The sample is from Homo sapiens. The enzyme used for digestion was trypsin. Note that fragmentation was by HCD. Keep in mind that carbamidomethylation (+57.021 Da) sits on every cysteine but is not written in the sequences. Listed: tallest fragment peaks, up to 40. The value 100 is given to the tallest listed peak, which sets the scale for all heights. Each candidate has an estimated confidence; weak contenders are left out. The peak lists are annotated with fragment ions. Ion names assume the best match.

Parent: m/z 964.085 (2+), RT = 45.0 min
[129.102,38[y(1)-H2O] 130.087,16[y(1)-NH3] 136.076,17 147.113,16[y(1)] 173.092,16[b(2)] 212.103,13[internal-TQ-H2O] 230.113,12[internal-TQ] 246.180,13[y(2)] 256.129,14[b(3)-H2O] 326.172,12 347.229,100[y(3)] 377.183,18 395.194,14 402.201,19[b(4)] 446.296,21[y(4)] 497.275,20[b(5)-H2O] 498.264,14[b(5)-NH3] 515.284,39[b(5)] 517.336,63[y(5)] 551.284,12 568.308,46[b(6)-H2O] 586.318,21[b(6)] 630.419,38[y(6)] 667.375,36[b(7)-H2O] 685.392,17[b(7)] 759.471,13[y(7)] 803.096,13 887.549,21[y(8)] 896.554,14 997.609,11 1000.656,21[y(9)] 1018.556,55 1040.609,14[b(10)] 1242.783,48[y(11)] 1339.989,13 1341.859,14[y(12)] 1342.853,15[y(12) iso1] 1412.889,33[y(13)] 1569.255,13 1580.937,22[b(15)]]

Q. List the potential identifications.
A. TATQLAVNKIKEIAVTVK (prob. 99%)

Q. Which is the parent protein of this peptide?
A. T-complex protein 1 subunit eta (CCT7, Q99832), residues 127 to 144.

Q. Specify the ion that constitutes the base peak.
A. For m/z 347.229, the assignment is y(3): the last 3 residues (TVK), charge 1+.